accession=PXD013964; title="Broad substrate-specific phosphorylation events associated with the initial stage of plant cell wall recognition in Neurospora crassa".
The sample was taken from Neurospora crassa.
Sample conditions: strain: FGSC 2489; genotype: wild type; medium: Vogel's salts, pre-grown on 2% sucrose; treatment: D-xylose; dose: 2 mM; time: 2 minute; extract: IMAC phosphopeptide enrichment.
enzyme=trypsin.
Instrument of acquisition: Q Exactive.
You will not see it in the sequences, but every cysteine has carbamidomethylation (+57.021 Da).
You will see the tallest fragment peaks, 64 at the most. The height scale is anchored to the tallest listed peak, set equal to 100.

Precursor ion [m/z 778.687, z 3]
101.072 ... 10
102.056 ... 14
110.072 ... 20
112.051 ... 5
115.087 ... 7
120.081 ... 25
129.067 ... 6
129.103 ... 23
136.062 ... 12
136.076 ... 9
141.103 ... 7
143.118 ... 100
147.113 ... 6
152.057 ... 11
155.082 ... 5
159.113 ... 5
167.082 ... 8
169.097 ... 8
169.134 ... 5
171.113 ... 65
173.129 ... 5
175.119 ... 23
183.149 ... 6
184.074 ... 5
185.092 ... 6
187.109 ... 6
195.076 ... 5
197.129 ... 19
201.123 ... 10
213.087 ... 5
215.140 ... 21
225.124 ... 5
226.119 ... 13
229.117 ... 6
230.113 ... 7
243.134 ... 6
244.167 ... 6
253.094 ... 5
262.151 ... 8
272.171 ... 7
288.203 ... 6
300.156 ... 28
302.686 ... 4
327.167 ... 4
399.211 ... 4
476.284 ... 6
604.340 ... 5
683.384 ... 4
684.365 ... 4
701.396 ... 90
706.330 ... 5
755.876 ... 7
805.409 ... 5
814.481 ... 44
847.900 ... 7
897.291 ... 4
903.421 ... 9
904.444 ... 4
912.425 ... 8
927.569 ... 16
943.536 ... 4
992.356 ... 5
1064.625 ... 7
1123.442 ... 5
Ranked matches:
1. AVEIES(ph)DSEDDHILPQTLSR (strong, 90%)
2. AVEIESDS(ph)EDDHILPQTLSR (very weak, 10%)
These differ only in where the modification sits.
Chemical formula: C94H153N26O41P; Cleavages seen: 11 of 19; From protein: HECT domain-containing protein (NCU04024, Q1K606); Residues: 452-471; Order not fixed by the main ion series: A1-V2, I4-D7, S8-D11, T17-L18
Explained peaks (top candidate): {"143.12": "a2", "701.40": "y6", "171.11": "b2", "814.48": "y7", "300.16": "b3", "175.12": "y1", "215.14": "int TL", "110.07": "H immonium", "197.13": "int TL-H2O", "927.57": "y8", "102.06": "E immonium", "226.12": "int PQ", "201.12": "int LS", "101.07": "Q immonium", "912.43": "y16-H3PO4²⁺", "262.15": "y2", "1064.63": "y9", "230.11": "int QT", "847.90": "y15-H3PO4²⁺", "755.88": "y13²⁺", "476.28": "y4", "243.13": "int EI", "229.12": "int VE", "225.12": "int EI-H2O", "253.09": "int DH", "173.13": "int LS-CO", "604.34": "y5", "684.37": "y6-NH3", "327.17": "int PQT", "683.38": "y6-H2O"}